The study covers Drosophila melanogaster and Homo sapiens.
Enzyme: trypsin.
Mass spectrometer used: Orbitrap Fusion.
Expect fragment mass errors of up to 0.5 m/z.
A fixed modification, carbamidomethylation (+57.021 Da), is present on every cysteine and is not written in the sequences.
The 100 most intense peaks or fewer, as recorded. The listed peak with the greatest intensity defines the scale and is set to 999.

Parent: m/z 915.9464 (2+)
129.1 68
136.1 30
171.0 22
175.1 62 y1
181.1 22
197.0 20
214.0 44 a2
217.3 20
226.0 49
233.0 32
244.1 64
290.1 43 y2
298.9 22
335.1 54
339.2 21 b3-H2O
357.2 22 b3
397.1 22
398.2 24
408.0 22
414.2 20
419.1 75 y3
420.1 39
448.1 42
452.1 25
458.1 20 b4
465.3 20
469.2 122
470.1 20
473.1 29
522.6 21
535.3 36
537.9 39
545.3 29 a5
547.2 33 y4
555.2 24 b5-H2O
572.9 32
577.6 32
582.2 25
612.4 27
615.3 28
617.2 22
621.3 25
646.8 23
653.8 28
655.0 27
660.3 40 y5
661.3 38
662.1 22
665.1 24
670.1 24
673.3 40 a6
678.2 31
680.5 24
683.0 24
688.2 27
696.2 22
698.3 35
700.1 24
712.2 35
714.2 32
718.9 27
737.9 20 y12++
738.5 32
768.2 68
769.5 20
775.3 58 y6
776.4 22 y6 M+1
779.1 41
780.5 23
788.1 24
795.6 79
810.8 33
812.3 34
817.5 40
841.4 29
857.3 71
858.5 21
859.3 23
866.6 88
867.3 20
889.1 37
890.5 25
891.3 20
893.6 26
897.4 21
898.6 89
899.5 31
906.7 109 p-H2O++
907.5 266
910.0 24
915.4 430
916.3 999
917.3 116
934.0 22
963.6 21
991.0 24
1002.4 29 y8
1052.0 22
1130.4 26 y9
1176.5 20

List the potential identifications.
1) QLDTDQQNLDLKEDR	0.99